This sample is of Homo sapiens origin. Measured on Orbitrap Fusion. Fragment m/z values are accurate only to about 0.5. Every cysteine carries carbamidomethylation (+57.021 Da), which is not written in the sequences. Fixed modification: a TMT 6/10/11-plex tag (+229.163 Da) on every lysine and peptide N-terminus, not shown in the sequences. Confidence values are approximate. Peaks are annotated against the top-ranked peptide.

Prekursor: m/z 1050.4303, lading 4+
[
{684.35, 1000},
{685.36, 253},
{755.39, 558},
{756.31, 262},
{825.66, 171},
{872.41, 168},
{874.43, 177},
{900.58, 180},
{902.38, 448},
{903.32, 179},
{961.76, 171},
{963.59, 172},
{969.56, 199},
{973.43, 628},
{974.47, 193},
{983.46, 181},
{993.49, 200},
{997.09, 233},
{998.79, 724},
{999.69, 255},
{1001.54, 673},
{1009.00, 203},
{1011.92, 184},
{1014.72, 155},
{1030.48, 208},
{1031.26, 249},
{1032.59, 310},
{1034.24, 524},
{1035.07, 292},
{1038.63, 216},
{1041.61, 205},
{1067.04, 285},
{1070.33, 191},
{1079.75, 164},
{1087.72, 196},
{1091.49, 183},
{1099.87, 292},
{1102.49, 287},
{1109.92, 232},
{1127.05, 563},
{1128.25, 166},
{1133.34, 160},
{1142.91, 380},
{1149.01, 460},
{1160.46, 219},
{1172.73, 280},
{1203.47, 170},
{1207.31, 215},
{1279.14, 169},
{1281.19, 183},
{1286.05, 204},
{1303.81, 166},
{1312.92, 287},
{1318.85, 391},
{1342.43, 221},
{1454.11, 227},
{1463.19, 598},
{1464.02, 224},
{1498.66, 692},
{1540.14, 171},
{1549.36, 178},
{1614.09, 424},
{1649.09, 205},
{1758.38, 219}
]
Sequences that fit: no confident match
Precursor neutral mass: 4197.692 Da